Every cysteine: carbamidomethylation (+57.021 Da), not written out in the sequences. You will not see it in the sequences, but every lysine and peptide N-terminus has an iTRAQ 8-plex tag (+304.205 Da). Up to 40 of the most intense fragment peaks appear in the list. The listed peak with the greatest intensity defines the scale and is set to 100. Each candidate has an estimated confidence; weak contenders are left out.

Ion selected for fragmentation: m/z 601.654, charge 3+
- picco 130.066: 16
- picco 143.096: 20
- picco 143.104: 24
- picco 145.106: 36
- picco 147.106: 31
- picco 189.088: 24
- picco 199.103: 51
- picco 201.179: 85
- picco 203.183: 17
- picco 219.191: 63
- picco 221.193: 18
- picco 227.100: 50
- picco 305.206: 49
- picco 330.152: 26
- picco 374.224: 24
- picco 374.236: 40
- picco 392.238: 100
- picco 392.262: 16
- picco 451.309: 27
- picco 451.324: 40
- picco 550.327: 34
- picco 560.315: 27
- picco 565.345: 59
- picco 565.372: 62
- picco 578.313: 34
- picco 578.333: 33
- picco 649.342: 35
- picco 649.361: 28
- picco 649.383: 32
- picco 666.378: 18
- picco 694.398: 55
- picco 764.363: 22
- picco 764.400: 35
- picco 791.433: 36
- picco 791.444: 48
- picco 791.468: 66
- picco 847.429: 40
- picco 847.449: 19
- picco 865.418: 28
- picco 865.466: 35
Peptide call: SWAN(+0.98)TFPENK (confident)
PTMs: deamidation on N4; Calculated mass: 1801.9460 Da; Bonds covered: 7 of 9; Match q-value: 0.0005; Precursor neutral mass: 1801.940 Da; Residues whose order the peaks leave open: S1-W2, T5-F6
What each peak is: 451.324 y1; 565.372 y2; 694.398 y3; 791.468 y4; 578.333 b2; 649.361 b3; 764.400 b4; 560.315 b2-H2O; 847.429 b5-H2O; 550.327 a2

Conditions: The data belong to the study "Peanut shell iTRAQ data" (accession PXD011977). Origin (species): Arachis hypogaea. Conditions of this sample: run type: fraction series; material: shell; extract: high-pH reversed-phase peptide fraction; itraq channels: mixed treatment conditions. Enzymatic digestion was performed using trypsin. Instrument: TripleTOF 5600.